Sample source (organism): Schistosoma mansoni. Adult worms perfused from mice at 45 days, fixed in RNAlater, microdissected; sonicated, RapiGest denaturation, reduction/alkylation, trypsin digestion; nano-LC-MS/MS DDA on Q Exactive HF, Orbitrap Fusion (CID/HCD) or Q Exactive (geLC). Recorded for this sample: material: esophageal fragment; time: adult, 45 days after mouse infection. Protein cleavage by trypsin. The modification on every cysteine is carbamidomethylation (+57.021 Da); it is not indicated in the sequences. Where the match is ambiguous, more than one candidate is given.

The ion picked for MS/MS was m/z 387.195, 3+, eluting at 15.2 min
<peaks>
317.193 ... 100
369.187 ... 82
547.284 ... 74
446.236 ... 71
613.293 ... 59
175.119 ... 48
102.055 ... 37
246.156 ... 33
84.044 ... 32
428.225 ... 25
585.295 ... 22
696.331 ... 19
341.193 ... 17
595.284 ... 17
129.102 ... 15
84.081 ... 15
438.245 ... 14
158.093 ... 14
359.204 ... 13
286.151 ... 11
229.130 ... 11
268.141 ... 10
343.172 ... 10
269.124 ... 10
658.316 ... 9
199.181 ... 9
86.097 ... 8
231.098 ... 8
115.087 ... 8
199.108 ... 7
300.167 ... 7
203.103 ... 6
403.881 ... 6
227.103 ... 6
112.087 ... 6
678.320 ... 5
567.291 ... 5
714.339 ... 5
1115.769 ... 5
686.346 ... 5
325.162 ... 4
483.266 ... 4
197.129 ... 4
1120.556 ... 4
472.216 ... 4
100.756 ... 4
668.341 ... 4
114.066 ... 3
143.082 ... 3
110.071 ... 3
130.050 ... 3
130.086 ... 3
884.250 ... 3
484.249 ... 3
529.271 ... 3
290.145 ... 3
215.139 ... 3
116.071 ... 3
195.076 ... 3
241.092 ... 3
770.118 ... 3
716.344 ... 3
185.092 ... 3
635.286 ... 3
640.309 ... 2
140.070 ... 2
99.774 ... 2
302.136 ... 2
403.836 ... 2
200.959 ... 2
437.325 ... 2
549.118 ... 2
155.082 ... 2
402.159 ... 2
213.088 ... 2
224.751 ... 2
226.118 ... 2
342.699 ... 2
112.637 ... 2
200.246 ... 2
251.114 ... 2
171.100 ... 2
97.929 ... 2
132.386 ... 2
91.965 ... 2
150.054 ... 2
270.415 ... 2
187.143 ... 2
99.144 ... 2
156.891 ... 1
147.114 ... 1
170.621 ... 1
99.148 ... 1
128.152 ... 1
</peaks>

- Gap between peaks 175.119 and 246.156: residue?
  Here the gap is 71.037, a match for alanine (A) with its residue mass of 71.037.

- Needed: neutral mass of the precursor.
  The value is 1158.563 Da, the product of (m/z − 1.00728) and 3.

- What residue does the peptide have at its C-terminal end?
  Arginine, R.

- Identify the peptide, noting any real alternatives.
  ERTPETEAAR
Certainty: 0.99

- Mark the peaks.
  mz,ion
84.044,imm(E-H2O)
102.055,a1
112.087,imm(R-NH3)
115.087,int(AA-CO)
143.082,int(AA)
158.093,y1-NH3
175.119,y1
199.108,int(TP)
203.103,int(ET-CO)
213.088,int(ET-H2O)
227.103,int(PE)
229.130,y2-NH3
231.098,int(ET)
246.156,y2
268.141,b2-H2O
269.124,b2-NH3
286.151,b2
300.167,y3-NH3
302.136,int(TEA)
317.193,y3
359.204,a3
369.187,b3-H2O
428.225,y4-H2O
446.236,y4
484.249,b4
529.271,y5-H2O
547.284,y5
585.295,a5
595.284,b5-H2O
613.293,b5
658.316,y6-H2O
686.346,a6
696.331,b6-H2O
714.339,b6